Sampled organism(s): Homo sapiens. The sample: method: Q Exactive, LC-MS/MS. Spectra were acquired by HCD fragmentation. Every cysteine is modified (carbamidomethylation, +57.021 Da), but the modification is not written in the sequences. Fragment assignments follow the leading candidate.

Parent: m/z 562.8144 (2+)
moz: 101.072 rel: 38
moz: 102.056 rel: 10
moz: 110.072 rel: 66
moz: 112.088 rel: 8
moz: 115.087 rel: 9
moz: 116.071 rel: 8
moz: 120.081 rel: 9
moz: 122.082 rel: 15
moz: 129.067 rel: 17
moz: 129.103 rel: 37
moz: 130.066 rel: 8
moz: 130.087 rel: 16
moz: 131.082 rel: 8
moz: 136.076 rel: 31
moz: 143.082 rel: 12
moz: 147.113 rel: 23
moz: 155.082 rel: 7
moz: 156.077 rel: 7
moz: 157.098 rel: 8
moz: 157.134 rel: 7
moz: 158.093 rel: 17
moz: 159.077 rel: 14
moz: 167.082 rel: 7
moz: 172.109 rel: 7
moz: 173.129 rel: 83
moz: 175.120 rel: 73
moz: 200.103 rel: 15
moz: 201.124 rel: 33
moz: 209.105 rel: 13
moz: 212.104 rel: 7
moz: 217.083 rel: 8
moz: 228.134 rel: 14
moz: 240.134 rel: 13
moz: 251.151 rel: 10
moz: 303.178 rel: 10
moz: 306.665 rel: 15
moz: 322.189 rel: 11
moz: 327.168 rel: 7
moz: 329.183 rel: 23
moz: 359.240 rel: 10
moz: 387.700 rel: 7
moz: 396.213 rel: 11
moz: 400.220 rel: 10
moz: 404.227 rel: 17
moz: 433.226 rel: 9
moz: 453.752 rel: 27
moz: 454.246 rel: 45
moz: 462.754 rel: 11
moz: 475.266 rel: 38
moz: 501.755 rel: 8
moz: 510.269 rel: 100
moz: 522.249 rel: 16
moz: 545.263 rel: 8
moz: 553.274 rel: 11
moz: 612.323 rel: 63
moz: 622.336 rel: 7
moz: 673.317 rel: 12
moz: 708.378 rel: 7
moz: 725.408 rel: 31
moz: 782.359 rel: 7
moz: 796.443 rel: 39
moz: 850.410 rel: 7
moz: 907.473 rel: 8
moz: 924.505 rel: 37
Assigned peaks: Q immonium 101.072 | H immonium 110.072 | R-NH3 immonium 112.088 | internal GA 129.067 | internal TG-CO 131.082 | y1-NH3 158.093 | internal TG 159.077 | internal QA-CO 172.109 | a2 173.129 | y1 175.120 | internal QA 200.103 | b2 201.124 | internal HA 209.105 | internal VQ 228.134 | internal LH 251.151 | y3 303.178 | y6++ 306.665 | internal ALH 322.189 | b3 329.183 | b4 400.220 | y4 404.227 | y9-H2O++ 453.752 | y9-NH3++ 454.246 | y9++ 462.754 | y5 475.266 | y6 612.323 | y7-NH3 708.378 | y7 725.408 | y8 796.443 | y9-NH3 907.473 | y9 924.505
ID: TVQALHATGAR [99%]
Modifications: none
Elemental formula: C47H81N17O15
Calculated mass: 1123.6098 Da
Error: +3.9 ppm
Intensity explained: 64%
Backbone bonds with an ion: 8 of 10
Protein: L-xylulose reductase (DCXR, Q7Z4W1)
Location: 23-33
Neutral mass: 1123.614 Da
Order taken from the database: T1-V2, G9-A10